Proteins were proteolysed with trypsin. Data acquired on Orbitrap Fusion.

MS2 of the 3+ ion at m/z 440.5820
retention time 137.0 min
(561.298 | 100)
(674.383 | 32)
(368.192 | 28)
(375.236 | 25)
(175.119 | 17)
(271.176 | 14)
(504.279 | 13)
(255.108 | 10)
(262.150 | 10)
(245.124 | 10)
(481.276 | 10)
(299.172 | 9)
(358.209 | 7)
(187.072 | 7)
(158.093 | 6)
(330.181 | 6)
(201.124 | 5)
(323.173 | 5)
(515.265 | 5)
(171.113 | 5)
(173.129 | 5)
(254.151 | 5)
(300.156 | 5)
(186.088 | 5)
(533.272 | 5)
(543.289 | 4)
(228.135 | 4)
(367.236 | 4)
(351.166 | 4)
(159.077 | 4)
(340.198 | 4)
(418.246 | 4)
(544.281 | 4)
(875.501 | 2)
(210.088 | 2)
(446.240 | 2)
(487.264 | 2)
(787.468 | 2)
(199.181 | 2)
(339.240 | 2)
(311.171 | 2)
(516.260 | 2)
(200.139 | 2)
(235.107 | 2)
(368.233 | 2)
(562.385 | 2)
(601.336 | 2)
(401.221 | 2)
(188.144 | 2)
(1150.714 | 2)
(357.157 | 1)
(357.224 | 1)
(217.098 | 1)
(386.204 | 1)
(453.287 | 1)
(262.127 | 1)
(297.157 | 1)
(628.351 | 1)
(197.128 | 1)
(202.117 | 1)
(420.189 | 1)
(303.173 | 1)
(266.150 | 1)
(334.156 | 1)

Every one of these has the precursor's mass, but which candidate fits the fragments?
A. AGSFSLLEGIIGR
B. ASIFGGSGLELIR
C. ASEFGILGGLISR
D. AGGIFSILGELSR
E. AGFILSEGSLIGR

Which one? D, AGGIFSILGELSR. Counting the matched b and y ions gives 1 for A, 4 for B, 4 for C, 11 for D and 1 for E.

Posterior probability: 0.99
Peak identities: {"y5": 561.30, "y6": 674.38, "y3": 375.24, "y1": 175.12, "a4": 271.18, "y4": 504.28, "y2": 262.15, "y2-NH3": 245.12, "b4": 299.17, "y3-NH3": 358.21, "internal-GE": 187.07, "a3": 158.09, "internal-SI": 201.12, "b6-H2O": 515.27, "internal-GI": 171.11, "internal-SI-CO": 173.13, "internal-LGE": 300.16, "b3": 186.09, "b6": 533.27, "y5-H2O": 543.29, "internal-GGI": 228.14, "internal-GE-CO": 159.08, "a5": 418.25, "b5": 446.24, "y7": 787.47, "internal-FS": 235.11, "y3-H2O": 357.22, "internal-FS-H2O": 217.10, "b7-H2O": 628.35}